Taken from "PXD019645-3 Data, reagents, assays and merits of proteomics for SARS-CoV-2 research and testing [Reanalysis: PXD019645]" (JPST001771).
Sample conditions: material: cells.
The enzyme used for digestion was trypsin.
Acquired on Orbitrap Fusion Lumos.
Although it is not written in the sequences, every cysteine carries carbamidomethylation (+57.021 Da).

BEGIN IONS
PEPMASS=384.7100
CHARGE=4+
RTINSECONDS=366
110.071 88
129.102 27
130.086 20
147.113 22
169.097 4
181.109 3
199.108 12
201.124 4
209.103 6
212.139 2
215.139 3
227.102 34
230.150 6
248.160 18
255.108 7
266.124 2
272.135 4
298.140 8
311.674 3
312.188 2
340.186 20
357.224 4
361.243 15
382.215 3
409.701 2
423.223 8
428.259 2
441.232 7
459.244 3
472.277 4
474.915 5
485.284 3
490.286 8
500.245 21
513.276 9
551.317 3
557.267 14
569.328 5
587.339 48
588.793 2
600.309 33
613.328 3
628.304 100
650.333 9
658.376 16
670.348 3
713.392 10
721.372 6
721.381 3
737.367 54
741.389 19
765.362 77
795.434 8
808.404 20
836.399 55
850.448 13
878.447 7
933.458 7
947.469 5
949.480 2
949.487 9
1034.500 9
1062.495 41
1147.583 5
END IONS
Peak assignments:
| m/z | ion |
|---|---|
| 110.071 | Imm-H |
| 129.102 | y1-H2O |
| 130.086 | y1-NH3 |
| 147.113 | y1 |
| 201.124 | a2 |
| 230.150 | y2-H2O |
| 248.160 | y2 |
| 266.124 | internal GAH |
| 298.140 | internal APE |
| 340.186 | internal PEL |
| 357.224 | a3 |
| 361.243 | y3 |
| 441.232 | internal PELT |
| 472.277 | y4-H2O |
| 474.915 | y13^3+ |
| 490.286 | y4 |
| 500.245 | internal DRLD |
| 569.328 | y5-H2O |
| 587.339 | y5 |
| 613.328 | b5 |
| 658.376 | y6 |
| 670.348 | b6 |
| 713.392 | a7 |
| 741.389 | b7 |
| 795.434 | y7 |
| 850.448 | a8 |
| 878.447 | b8 |
| 949.487 | b9 |
Assignment: IDRLDGAHAPELTK (prob. 99%)
Mods: none | Error: +0.4 ppm | Explained intensity: 43% | Observed mass: 1534.811 Da